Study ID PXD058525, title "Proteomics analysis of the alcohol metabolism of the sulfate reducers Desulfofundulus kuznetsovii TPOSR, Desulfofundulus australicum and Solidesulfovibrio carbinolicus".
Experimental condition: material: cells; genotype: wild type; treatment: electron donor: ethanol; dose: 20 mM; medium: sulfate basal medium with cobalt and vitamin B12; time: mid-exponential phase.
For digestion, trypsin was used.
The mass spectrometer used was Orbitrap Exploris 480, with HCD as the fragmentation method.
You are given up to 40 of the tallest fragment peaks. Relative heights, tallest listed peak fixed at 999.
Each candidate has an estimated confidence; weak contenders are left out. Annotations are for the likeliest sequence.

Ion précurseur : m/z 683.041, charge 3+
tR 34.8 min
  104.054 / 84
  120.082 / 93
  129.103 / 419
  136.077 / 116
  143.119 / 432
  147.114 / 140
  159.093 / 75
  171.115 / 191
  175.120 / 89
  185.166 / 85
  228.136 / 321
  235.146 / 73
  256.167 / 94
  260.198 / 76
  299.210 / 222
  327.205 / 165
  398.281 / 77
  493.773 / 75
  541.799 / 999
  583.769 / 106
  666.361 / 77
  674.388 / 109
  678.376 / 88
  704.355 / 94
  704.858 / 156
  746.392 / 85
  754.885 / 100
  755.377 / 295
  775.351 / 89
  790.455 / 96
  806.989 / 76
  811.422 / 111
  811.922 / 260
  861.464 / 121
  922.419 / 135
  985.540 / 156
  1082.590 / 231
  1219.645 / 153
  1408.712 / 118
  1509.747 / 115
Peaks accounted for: 147.114 y1 +K | 260.198 y2 +L | 790.455 y7 | 1219.645 y12 | 704.355 y14++ +GM | 754.885 y15++ +T | 811.422 y16++ +L | 171.115 b2 +GL | 228.136 b3 +G | 327.205 b4 +V | 129.103 y1-H2O | 143.119 a2 | 299.210 a4 | 256.167 int(GVV) | 104.054 immonium M | 704.858 y14++ iso1
Candidate: GLGVVLTGMGSDGLDGMKVLK
Confidence: confident
Lower-ranked matches: none
Modifications: none; Calculated monoisotopic mass: 2046.0853 Da; Intensity explained: 43%; Cleavages seen: 10 of 20; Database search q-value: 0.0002; Measured neutral mass: 2046.101 Da; Order taken from the database: G1-L2, G8-M9, G10-L14, D15-V19